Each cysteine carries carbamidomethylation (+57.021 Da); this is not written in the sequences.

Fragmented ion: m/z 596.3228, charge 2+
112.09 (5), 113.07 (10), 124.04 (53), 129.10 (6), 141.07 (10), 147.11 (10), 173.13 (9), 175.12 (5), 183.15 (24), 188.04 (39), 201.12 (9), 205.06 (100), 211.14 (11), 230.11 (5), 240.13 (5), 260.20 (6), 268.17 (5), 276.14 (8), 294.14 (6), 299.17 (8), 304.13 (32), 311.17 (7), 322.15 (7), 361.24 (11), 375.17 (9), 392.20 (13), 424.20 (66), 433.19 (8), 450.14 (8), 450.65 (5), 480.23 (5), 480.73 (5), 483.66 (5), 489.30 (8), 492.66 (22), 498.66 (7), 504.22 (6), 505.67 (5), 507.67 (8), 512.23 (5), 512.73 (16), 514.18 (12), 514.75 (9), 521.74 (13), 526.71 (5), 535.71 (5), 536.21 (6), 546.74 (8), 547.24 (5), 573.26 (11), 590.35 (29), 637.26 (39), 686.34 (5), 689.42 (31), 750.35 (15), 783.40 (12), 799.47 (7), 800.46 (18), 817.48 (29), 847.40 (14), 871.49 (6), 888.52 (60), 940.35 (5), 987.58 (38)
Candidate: GM(ox)VAQVTQTLK, probability 99%
Modified residues: oxidation on M2 | Monoisotopic mass: 1190.6329 Da | Precursor mass error: -1.6 ppm | Cleavages seen: 9 of 10
Ions assigned: 147.11 [y1], 260.20 [y2], 361.24 [y3], 489.30 [y4], 590.35 [y5], 689.42 [y6], 817.48 [y7], 888.52 [y8], 987.58 [y9], 205.06 [b2], 304.13 [b3], 375.17 [b4], 129.10 [y1-H2O], 799.47 [y7-H2O], 800.46 [y7-NH3], 871.49 [y8-NH3], 141.07 [b2-CH4SO], 240.13 [b3-CH4SO], 311.17 [b4-CH4SO], 276.14 [a3], 173.13 [internal VT-CO], 201.12 [internal VT], 230.11 [internal TQ], 299.17 [internal VAQ]

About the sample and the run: Sample origin: Homo sapiens. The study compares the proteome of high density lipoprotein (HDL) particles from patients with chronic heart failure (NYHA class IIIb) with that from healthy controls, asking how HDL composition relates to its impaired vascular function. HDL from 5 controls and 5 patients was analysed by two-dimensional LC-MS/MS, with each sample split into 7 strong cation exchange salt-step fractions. Recorded for this sample: material: high density lipoprotein (HDL) particles; clinical group: healthy control; fraction: SCX salt step 10 mM; method: 2D SCX/RP LC-MS/MS, Q Exactive. Fragmented by HCD.